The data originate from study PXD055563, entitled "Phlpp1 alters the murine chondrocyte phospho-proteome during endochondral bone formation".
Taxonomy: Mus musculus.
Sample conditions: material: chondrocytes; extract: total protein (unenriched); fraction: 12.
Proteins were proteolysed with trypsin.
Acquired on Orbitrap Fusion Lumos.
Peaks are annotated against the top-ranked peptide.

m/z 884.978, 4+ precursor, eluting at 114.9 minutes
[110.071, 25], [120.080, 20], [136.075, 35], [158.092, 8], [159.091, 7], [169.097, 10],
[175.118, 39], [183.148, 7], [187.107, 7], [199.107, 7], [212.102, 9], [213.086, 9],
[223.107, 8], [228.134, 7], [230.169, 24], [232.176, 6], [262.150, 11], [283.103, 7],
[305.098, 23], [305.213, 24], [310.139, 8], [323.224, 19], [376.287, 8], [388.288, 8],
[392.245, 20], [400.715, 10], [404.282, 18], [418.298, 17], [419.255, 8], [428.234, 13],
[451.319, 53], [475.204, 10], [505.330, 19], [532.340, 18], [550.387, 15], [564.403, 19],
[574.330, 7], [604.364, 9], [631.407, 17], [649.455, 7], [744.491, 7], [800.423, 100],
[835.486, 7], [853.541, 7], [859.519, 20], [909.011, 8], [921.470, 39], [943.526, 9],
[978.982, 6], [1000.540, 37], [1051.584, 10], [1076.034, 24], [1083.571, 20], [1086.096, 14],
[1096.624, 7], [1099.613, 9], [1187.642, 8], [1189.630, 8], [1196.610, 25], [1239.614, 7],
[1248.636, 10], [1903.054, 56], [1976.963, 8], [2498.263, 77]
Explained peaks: 175.12: y1; 574.33: y5; 800.42: y7; 400.72: y7++; 1000.54: y9; 1099.61: y10; 404.28: b1; 532.34: b2; 631.41: b3; 744.49: b4; 859.52: b5; 1189.63: b8; 1903.05: b14; 158.09: y1-NH3; 376.29: a1; 120.08: immonium F; 136.08: immonium Y; 305.21: intact tag
Peptide: (+304.21)-VQVLDTNDLRPLFSPTSYSVSLPENTAIR [strong]
PTMs: a TMTpro tag on the N-terminus
Explained intensity: 39%
Bond coverage: 12 of 28
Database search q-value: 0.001
Protein: FAT atypical cadherin 1 (Fat1, A0A1L1SQU7)
Position in protein: 138-166
Species: Mus musculus
Measured neutral mass: 3535.883 Da
Order taken from the database: T6-D8, L9-S14, P15-S19, S21-L22, P23-E24, N25-I28